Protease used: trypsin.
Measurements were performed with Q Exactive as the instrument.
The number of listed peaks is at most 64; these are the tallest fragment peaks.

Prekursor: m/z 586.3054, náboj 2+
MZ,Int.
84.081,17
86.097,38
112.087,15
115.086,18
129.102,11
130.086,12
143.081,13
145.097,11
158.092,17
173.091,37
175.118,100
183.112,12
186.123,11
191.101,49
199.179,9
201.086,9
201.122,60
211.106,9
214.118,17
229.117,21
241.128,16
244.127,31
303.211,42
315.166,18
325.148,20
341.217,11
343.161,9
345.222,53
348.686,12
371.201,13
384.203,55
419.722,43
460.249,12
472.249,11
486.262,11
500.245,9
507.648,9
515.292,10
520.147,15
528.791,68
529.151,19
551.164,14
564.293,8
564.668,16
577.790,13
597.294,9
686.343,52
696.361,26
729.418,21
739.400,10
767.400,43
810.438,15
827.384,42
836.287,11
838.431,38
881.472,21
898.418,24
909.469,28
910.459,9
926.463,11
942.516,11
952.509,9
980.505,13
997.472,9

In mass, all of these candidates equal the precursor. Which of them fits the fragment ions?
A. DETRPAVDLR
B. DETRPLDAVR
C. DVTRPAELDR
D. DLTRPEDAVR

Which one? D, DLTRPEDAVR. Looking at matched b and y ions, we get 2 for A, 6 for B, 3 for C and 10 for D.

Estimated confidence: 99%
Fragment matches: Imm-L/I = 86.097; Imm-R-NH3 = 112.087; y1-NH3 = 158.092; y1 = 175.118; a2 = 201.122; b2-H2O = 211.106; b2 = 229.117; y3 = 345.222; y4 = 460.249; y8²⁺ = 472.249; b4 = 486.262; y9²⁺ = 528.791; p-NH3²⁺ = 577.790; y6 = 686.343; b7 = 827.384; b8 = 898.418; y8-NH3 = 926.463